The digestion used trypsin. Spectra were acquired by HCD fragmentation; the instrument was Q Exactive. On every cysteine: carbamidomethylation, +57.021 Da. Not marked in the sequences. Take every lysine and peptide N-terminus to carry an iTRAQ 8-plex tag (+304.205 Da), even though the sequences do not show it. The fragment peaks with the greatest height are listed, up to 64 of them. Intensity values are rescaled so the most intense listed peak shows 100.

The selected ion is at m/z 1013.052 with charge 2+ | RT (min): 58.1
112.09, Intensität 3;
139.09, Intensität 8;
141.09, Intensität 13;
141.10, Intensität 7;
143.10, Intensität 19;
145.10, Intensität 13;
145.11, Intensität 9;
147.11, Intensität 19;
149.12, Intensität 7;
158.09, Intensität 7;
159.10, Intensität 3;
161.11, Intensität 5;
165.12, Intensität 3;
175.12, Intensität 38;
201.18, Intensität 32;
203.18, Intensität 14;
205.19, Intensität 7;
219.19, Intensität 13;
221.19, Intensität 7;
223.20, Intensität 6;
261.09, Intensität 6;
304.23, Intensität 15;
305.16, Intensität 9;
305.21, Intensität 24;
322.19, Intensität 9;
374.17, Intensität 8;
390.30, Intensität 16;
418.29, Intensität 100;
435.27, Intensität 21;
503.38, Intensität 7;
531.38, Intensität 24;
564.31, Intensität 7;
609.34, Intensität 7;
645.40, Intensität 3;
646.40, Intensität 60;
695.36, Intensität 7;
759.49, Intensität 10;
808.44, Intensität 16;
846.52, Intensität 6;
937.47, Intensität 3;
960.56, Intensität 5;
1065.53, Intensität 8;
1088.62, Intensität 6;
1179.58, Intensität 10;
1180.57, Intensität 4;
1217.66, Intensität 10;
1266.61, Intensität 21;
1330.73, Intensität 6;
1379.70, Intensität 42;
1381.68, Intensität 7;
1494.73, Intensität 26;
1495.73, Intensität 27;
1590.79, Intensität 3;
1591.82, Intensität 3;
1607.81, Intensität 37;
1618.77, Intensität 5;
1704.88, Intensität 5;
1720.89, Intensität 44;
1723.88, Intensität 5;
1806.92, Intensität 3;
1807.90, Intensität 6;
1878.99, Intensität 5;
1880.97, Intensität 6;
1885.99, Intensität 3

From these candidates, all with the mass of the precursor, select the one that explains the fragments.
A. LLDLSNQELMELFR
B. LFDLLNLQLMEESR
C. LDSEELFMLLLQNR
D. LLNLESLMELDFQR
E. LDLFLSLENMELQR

Choice A, LLDLSNQELMELFR.

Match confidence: secure, 99%
Peak labels:
112.09 R-NH3 immonium
158.09 y1-NH3
175.12 y1
261.09 int. ME
305.16 y2-NH3
305.21 tag ion
322.19 y2
374.17 int. ELM
390.30 a1
418.29 b1
435.27 y3
503.38 a2
531.38 b2
564.31 y4
646.40 b3
695.36 y5
759.49 b4
808.44 y6
846.52 b5
937.47 y7
960.56 b6
1065.53 y8
1088.62 b7
1179.58 y9
1217.66 b8
1266.61 y10
1330.73 b9
1379.70 y11
1494.73 y12
1495.73 y12 iso1
1590.79 y13-NH3
1607.81 y13